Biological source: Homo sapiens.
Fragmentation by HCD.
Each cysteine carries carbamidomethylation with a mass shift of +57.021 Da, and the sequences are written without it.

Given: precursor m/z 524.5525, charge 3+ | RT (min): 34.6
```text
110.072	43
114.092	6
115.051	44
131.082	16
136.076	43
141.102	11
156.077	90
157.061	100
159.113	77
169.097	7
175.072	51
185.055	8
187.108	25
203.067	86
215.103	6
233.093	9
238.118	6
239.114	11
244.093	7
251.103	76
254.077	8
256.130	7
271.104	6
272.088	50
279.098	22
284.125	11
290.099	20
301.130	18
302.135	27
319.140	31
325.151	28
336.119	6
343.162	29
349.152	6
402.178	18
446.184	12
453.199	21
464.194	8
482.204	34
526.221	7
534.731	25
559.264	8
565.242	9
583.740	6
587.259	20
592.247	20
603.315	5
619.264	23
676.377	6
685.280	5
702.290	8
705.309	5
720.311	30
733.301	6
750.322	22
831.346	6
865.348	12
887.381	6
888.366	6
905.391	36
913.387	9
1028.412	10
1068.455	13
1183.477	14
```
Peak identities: 156.077 [y1] | 319.140 [y2] | 482.204 [y3] | 619.264 [y4] | 720.311 [y5] | 905.391 [y7] | 453.199 [y7^2] | 1068.455 [y8] | 534.731 [y8^2] | 1183.477 [y9] | 592.247 [y9^2] | 203.067 [b2] | 290.099 [b3] | 301.130 [y2-H2O] | 464.194 [y3-H2O] | 831.346 [y6-NH3] | 887.381 [y7-H2O] | 888.366 [y7-NH3] | 526.221 [y8-NH3^2] | 185.055 [b2-H2O] | 272.088 [b3-H2O] | 175.072 [a2] | 159.113 [int. SV-CO] | 169.097 [int. SV-H2O] | 187.108 [int. SV] | 215.103 [int. VD] | 239.114 [int. TH] | 251.103 [int. DY-CO] | 279.098 [int. DY] | 284.125 [int. DSV-H2O] | 302.135 [int. DSV] | 336.119 [int. DYG] | 349.152 [int. YGQ] | 402.178 [int. THY] | 565.242 [int. THYY] | 110.072 [H immonium] | 136.076 [Y immonium]
Likeliest peptide: SDSVDYGQTHYYH
Probability: 99%
Also possible: none found
Modified residues: none | Chemical formula: C69H90N18O25 | Bonds covered: 10 of 12 | Taxon: Homo sapiens | Observed mass: 1570.636 Da